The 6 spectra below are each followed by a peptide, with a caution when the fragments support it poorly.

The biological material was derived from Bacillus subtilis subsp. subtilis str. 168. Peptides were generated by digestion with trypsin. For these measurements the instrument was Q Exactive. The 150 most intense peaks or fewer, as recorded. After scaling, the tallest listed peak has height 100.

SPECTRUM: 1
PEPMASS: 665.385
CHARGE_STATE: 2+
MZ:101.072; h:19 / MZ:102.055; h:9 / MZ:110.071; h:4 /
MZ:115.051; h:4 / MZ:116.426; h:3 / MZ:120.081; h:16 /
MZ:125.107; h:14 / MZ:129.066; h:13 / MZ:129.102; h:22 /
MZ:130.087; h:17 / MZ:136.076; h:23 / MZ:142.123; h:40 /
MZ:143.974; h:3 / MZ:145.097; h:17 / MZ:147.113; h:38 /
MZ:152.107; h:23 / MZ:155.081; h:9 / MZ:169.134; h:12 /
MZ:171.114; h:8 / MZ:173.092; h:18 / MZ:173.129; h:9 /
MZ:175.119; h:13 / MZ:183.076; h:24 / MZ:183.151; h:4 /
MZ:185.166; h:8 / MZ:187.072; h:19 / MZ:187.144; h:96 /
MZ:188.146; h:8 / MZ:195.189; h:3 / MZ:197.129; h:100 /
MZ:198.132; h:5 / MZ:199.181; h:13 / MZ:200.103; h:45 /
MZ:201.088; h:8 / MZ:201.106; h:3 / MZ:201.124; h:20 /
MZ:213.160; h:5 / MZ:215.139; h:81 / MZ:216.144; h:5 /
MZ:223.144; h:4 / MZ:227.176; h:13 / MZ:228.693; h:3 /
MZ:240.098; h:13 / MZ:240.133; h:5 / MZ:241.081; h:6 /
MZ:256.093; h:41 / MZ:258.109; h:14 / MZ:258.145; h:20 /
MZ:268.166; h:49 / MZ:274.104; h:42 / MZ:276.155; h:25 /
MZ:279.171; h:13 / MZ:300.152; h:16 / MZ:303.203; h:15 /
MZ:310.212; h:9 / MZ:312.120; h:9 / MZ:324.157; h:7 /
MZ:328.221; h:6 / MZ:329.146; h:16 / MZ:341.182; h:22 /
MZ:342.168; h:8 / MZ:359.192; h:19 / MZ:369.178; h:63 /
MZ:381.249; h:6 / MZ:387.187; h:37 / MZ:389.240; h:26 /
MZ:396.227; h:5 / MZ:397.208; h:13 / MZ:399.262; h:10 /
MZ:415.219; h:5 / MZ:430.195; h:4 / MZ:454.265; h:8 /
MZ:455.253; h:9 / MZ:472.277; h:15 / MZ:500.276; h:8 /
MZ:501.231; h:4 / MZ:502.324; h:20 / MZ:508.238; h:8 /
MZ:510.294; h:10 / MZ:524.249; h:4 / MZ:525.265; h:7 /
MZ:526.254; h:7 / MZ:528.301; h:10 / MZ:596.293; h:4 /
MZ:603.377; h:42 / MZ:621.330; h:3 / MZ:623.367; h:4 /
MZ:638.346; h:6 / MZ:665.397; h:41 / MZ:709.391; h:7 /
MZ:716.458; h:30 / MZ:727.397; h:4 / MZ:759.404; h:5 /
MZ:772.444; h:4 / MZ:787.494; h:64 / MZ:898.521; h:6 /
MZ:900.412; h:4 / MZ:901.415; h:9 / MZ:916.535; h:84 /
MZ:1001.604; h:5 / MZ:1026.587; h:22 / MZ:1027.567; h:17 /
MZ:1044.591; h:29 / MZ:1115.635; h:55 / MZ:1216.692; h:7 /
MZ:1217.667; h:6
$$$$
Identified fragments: 147.11 is y(1) +K; 276.16 is y(2) +E; 389.24 is y(3) +I; 502.32 is y(4) +L; 603.38 is y(5) +T; 716.46 is y(6) +L; 787.49 is y(7) +A; 916.54 is y(8) +E; 1044.59 is y(9) +Q; 1115.64 is y(10) +A; 1216.69 is y(11) +T; 215.14 is b(2) +LT; 727.40 is b(7); 129.10 is y(1)-H2O; 130.09 is y(1)-NH3; 258.15 is y(2)-H2O; 898.52 is y(8)-H2O; 1026.59 is y(9)-H2O; 1027.57 is y(9)-NH3; 197.13 is b(2)-H2O; 268.17 is b(3)-H2O; 396.23 is b(4)-H2O; 397.21 is b(4)-NH3; 525.27 is b(5)-H2O; 526.25 is b(5)-NH3; 709.39 is b(7)-H2O; 187.14 is a(2); 145.10 is int TA-CO; 155.08 is int TA-H2O; 173.09 is int TA; 183.08 is int EA-H2O; 199.18 is int LI-CO; 200.10 is int AQ; 201.09 is int EA; 227.18 is int LI; 240.10 is int QE-H2O; 258.11 is int QE; 310.21 is int LTL-H2O; 328.22 is int LTL; 329.15 is int AQE; 399.26 is int ALTL; 415.22 is int EALT; 430.20 is int TAQE; 101.07 is Q immonium; 102.06 is E immonium; 188.15 is a(2) 13C; 198.13 is b(2)-H2O 13C; 201.11 is int AQ 13C; 216.14 is b(2) 13C
Peptide: LTAQEALTLIEK (confidence 0.99)
From protein: Uncharacterized protein YvlB (yvlB, O34628)
Protein positions: 17-28
Residues whose order the peaks leave open: none

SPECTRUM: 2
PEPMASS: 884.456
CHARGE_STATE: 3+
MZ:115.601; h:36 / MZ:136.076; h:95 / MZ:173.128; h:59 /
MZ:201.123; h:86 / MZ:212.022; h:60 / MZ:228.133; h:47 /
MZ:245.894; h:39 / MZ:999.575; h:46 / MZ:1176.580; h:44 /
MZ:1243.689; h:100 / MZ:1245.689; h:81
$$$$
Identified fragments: 999.58 is y(9); 1243.69 is y(11) +PF; 201.12 is b(2) +IS; 173.13 is a(2); 228.13 is int LN; 136.08 is Y immonium
Peptide: ISLNYSQTSDVAEPFMNALRPGIK (confidence 0.60)

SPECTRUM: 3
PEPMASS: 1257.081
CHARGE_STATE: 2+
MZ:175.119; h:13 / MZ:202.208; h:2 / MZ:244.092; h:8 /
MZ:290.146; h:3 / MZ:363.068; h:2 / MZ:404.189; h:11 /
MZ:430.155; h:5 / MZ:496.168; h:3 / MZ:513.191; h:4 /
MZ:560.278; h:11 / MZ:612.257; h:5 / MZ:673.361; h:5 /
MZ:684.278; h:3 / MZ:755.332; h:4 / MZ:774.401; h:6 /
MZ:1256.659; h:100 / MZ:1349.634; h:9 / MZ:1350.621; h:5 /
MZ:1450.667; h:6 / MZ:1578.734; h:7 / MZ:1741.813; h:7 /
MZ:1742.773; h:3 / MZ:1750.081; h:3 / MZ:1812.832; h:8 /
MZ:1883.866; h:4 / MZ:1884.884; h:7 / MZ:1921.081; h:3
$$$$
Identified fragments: 175.12 is y(1) +R; 290.15 is y(2) +D; 404.19 is y(3) +N; 560.28 is y(5) +GV; 673.36 is y(6) +L; 774.40 is y(7) +T; 1349.63 is y(12); 1450.67 is y(13) +T; 1578.73 is y(14) +Q; 1741.81 is y(15) +Y; 1812.83 is y(16) +A; 1883.87 is y(17) +A; 244.09 is b(2) +NE; 430.16 is b(4) +GE; 513.19 is b(5)-H2O; 612.26 is b(6)-H2O; 684.28 is b(7)-NH3; 755.33 is b(8)-NH3; 1884.88 is y(17) 13C
Peptide: NEGETVAAYQTGNFQETLGVNDR (confidence 0.99)
From protein: Bifunctional protein GlmU (glmU, P14192)
Protein positions: 208-230
Residues whose order the peaks leave open: N1-E2, G3-E4, T5-V6, G12-E16, G19-V20

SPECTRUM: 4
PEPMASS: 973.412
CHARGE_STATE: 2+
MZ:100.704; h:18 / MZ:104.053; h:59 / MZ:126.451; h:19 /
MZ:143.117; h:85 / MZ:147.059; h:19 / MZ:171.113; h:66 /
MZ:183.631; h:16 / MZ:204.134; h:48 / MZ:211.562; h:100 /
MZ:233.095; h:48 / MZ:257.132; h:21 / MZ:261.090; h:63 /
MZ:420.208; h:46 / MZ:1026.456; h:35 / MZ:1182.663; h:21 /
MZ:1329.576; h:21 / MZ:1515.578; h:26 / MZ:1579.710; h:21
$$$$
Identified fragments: 204.13 is y(2) +GK; 420.21 is y(4) +SE; 171.11 is b(2) +AV; 143.12 is a(2); 233.10 is int ME-CO; 261.09 is int ME; 104.05 is M immonium
Peptide: AVMEADC[+71.0371]ETETFQSEGK (confidence 0.90)
From protein: Uncharacterized protein YhbE (yhbE, P39132)
Protein positions: 114-130

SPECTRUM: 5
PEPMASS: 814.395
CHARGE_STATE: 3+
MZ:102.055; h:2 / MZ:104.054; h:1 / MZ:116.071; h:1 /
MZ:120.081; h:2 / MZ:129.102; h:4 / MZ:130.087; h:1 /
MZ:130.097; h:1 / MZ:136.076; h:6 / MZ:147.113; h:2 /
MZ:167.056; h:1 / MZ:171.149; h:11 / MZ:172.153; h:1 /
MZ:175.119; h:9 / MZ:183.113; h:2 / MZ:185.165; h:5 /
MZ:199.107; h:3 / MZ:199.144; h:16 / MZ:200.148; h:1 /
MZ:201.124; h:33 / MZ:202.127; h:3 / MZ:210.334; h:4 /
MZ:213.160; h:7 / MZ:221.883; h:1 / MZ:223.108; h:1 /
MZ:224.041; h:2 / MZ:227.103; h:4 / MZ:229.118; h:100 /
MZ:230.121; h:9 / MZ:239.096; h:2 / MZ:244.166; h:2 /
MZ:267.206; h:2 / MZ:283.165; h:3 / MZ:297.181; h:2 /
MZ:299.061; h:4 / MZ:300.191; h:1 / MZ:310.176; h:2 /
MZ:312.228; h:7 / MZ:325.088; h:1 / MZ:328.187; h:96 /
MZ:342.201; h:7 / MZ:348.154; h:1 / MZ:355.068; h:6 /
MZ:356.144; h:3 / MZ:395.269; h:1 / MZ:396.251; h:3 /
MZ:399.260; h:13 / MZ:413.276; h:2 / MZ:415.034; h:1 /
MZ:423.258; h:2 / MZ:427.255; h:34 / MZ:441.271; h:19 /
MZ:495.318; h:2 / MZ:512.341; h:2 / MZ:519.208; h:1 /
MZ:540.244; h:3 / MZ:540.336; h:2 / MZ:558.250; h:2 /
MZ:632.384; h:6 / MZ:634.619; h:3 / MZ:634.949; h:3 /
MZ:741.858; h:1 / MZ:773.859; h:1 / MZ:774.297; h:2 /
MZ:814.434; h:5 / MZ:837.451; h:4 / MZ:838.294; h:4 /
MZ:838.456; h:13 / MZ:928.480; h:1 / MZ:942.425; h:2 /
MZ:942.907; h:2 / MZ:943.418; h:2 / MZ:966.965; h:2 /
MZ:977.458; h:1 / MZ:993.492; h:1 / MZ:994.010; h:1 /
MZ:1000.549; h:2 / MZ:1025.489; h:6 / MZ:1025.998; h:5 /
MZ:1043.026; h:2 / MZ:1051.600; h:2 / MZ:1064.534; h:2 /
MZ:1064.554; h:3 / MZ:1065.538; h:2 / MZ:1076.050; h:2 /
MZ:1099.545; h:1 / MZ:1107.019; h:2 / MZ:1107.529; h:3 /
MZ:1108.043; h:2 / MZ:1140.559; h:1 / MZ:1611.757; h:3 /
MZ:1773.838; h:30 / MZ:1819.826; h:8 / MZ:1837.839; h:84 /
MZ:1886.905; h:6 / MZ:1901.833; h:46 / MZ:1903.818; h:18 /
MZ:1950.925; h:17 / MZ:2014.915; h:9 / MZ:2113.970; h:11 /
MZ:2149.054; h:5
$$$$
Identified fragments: 175.12 is y(1) +R; 632.38 is y(5); 1064.55 is y(9); 773.86 is y(13)++; 1901.83 is y(16) +PEE; 2014.92 is y(17) +I; 2113.97 is y(18) +V; 1107.02 is y(19)++ +V; 229.12 is b(2) +VE; 328.19 is b(3) +V; 427.26 is b(4) +V; 540.34 is b(5) +I; 1000.55 is y(9)-CH4SO; 741.86 is y(13)-CH4SO++; 1837.84 is y(16)-CH4SO; 942.43 is y(16)-H2O++; 942.91 is y(16)-NH3++; 1950.93 is y(17)-CH4SO; 2149.05 is y(19)-CH4SO; 310.18 is b(3)-H2O; 201.12 is a(2); 300.19 is a(3); 399.26 is a(4); 512.34 is a(5); 171.15 is int VV-CO; 185.17 is int VI-CO; 199.11 is int PE-CO; 199.14 is int VV; 213.16 is int VI; 227.10 is int PE; 312.23 is int VVI; 356.14 is int PEE; 441.27 is int EVVI; 519.21 is int PEEY; 102.06 is E immonium; 104.05 is M immonium; 136.08 is Y immonium; 172.15 is int VV-CO 13C; 200.15 is int VV 13C; 202.13 is a(2) 13C; 230.12 is b(2) 13C; 1107.53 is y(19)++ 13C
Peptide: VEVVIPEEYM[+15.9949]GDIM[+15.9949]GDITSRR (confidence 0.90)
From protein: Elongation factor G (fusA, P80868)
Protein positions: 606-626
Residues whose order the peaks leave open: V1-E2, P6-E8, Y9-D12, I13-D16, I17-R20

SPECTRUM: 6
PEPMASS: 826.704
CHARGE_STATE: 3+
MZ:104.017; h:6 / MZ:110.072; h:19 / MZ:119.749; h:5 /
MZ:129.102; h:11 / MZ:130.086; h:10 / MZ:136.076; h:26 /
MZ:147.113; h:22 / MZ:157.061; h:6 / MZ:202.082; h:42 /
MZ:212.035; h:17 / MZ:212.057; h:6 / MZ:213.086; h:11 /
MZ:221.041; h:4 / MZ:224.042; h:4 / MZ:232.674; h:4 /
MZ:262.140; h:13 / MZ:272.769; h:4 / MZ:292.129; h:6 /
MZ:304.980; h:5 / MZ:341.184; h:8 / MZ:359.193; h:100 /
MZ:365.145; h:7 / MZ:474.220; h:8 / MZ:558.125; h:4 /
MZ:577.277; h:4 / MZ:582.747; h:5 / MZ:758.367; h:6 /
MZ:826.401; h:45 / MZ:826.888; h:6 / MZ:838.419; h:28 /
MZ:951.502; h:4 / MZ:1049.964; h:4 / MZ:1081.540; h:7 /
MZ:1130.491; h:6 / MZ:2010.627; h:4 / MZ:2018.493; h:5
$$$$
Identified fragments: 147.11 is y(1) +K; 262.14 is y(2) +D; 359.19 is y(3) +P; 474.22 is y(4) +D; 758.37 is y(7) +GNI; 1130.49 is y(10) +DQE; 202.08 is b(2) +SN; 365.15 is b(3) +Y; 582.75 is b(9)++; 129.10 is y(1)-H2O; 130.09 is y(1)-NH3; 341.18 is y(3)-H2O; 213.09 is int DP; 292.13 is int YQ; 110.07 is H immonium; 136.08 is Y immonium
Peptide: SNYQFHYSHALDQEGNIDPDK (confidence 0.90)
From protein: Uncharacterized protein YceG (yceG, O34809)
Protein positions: 363-383
Residues whose order the peaks leave open: S1-N2, Q4-H9, A10-L11, D12-E14, G15-I17